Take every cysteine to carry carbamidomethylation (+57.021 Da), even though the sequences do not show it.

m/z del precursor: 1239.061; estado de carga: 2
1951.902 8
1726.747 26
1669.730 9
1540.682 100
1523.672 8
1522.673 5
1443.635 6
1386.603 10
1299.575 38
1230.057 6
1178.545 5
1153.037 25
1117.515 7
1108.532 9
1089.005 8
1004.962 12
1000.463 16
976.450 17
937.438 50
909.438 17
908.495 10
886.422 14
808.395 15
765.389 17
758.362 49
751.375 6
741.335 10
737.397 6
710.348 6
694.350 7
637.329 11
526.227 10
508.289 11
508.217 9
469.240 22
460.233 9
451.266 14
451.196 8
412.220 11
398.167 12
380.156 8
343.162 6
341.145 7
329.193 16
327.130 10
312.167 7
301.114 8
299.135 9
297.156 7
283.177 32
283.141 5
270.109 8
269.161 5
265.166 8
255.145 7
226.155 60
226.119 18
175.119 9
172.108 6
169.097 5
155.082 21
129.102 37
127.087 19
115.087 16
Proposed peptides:
* GDAGPAGPKGEPGSP(+15.99)GENGAP(+15.99)GQMGPR (70%)
Matched peaks: y1 175.119, y3 329.193, y4 460.233, y7 758.362, y9 886.422, y10 1000.463, y13 1299.575, y14 1386.603, y15 1443.635, y16 1540.682, y17 1669.730, y18 1726.747, y20 1951.902, y20^2 976.450, y21^2 1004.962, y23^2 1089.005, y24^2 1117.515, y25^2 1153.037, b4 301.114, b5 398.167, b7 526.227, b9 751.375, b10 808.395, b11 937.438, b14 1178.545, y2-17 255.145, y3-17 312.167, y7-17 741.335, y16-18 1522.673, b5-18 380.156, b6-18 451.196, b7-18 508.217, a11 909.438, precursor-18^2 1230.057, internal GP-28 127.087, internal GP 155.082, internal PA 169.097, internal AGP 226.119, internal PK 226.155, internal GPAG 283.141, internal GPK 283.177, internal AGPA 297.156, internal P(+15.99)GQ 299.135, internal DAGP 341.145, internal PKGE 412.220, internal PAGPK 451.266, internal PAGPKG 508.289, y16-18 M+1 1523.672

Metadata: The sample derives from Homo sapiens. Sample conditions: material: anterior tibialis tendon; extract: fascicle (laser capture). Digestion: trypsin. Spectrometer: Q Exactive.